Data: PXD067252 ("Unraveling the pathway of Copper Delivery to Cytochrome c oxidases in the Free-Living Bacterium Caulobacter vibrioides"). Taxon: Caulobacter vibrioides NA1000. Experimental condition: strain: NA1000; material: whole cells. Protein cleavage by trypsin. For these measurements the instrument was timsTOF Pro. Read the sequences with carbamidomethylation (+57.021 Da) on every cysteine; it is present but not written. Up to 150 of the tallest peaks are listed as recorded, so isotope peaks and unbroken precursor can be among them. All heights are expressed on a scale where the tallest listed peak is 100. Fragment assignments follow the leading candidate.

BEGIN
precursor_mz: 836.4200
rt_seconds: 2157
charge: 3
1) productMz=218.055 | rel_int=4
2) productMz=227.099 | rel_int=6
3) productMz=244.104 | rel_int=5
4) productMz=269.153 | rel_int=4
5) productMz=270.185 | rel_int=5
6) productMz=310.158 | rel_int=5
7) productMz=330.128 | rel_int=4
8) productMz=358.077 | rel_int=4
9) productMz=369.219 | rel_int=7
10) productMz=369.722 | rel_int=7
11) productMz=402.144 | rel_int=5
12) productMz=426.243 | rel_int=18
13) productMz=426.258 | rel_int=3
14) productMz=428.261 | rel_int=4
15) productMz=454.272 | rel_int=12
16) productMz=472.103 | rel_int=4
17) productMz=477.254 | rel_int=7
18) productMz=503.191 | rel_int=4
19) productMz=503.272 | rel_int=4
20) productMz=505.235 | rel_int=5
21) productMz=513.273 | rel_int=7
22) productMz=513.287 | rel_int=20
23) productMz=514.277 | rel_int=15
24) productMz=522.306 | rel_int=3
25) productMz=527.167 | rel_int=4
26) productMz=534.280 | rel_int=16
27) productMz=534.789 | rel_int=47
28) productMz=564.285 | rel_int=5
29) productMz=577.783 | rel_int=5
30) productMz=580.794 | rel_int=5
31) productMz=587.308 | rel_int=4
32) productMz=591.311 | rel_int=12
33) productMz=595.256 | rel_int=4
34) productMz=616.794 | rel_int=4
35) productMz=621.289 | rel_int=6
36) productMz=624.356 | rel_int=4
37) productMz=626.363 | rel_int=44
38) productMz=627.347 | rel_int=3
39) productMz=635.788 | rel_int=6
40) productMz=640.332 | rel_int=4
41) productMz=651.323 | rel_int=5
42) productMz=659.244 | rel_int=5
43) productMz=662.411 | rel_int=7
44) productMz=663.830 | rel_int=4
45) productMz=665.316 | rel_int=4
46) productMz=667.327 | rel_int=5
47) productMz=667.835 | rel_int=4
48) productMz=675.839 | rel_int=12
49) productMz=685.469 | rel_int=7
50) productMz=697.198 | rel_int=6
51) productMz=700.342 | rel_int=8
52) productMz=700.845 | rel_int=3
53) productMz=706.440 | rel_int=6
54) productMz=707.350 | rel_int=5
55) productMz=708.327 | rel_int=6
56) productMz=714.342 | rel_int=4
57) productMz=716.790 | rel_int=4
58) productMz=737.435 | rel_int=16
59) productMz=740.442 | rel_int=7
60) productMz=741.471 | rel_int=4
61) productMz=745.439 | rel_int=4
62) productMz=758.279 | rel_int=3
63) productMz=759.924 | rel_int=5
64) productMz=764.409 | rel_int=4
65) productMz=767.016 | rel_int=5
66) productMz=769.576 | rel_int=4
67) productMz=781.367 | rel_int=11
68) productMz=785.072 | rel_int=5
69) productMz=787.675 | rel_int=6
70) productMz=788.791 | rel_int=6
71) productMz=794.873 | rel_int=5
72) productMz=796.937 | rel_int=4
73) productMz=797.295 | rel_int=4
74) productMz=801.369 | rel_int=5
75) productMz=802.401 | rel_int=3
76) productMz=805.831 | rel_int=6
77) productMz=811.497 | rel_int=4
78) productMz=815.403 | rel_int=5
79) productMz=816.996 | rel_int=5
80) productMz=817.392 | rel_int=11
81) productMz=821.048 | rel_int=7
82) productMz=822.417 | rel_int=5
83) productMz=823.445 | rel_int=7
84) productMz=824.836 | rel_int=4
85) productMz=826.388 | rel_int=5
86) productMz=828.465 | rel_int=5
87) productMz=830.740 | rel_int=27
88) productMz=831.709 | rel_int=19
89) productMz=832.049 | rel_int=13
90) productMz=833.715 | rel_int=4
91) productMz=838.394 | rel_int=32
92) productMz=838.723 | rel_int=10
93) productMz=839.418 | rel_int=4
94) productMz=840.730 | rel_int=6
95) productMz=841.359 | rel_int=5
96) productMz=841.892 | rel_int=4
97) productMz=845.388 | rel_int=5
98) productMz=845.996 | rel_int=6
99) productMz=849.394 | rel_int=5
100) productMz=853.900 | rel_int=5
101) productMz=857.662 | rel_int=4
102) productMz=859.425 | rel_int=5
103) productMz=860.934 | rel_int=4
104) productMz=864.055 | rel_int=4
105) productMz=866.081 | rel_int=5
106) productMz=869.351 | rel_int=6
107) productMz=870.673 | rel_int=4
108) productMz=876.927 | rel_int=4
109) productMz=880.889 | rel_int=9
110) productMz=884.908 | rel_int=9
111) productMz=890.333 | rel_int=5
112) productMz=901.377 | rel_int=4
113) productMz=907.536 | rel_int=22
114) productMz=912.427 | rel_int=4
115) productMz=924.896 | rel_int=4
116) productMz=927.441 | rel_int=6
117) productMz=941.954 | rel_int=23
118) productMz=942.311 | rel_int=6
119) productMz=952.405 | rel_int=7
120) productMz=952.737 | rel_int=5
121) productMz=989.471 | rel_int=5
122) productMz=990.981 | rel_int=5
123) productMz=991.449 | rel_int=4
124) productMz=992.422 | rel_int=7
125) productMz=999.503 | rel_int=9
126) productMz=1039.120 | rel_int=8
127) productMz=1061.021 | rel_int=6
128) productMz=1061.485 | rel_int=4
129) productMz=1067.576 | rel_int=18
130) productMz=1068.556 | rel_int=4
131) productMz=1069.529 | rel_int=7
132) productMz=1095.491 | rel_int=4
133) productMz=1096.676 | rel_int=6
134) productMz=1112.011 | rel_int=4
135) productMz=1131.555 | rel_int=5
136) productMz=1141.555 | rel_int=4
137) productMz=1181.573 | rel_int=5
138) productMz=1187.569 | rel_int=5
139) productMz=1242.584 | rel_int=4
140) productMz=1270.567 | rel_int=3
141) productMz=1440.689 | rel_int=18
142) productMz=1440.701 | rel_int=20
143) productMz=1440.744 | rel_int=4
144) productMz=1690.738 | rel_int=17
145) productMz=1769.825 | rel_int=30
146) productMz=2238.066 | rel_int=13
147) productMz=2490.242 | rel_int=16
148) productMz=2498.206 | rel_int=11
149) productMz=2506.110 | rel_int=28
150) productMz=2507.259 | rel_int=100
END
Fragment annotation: {"426.243": "y4", "513.273": "y5", "626.363": "y6", "1067.576": "y10", "534.280": "y10(2+)", "591.311": "y11(2+)", "714.342": "y21(3+)", "2238.066": "y22", "624.356": "b6", "737.435": "b7", "369.219": "b7(2+)", "907.536": "b9", "454.272": "b9(2+)", "663.830": "b13(2+)", "1440.689": "b14", "849.394": "b16(2+)", "884.908": "b17(2+)", "477.254": "y9-NH3(2+)", "876.927": "y17-H2O(2+)", "989.471": "b19-NH3(2+)", "830.740": "parent-NH3(3+)", "2507.259": "parent", "369.722": "b7(2+) M+1"}
Leading candidate: LRPGAEIVASN[Deamidated]GCNPCAILSPGPR [75%]; alternatively LRPGAEIVASNGCN[Deamidated]PCAILSPGPR [10%]
These differ only in where the modification sits.
Source protein: Prolyl endopeptidase family (CCNA_03801, A0A0H3CCK4)
Location: 370-393
Species: Caulobacter vibrioides
Measured neutral mass: 2506.238 Da